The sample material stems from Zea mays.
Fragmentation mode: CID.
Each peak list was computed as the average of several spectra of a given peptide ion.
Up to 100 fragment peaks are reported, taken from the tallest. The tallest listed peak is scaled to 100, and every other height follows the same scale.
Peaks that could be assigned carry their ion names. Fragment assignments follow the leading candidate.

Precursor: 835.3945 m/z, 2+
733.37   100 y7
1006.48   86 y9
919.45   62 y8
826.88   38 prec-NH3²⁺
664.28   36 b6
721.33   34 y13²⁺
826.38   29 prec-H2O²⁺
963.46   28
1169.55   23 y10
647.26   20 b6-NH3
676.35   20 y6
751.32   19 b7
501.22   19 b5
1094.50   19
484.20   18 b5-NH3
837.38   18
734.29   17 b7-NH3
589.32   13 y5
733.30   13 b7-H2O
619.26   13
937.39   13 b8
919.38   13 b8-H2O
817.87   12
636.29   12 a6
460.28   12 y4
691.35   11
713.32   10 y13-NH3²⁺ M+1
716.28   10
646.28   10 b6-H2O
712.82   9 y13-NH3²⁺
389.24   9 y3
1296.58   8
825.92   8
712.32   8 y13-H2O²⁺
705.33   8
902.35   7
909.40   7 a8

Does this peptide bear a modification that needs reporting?
Nope.

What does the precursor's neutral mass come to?
1668.774 Da, from (m/z − 1.00728) × 2.

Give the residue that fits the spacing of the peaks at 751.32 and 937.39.
Observed 186.07, residue mass 186.08, matched to tryptophan (W).

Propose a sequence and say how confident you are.
* LDTGNYSWGSEALTR, 99%

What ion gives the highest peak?
mz=733.37; ion=y7; description=the last 7 residues (GSEALTR), charge 1+

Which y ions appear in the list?
y3, y4, y5, y6, y7, y8, y9, y10 and y13.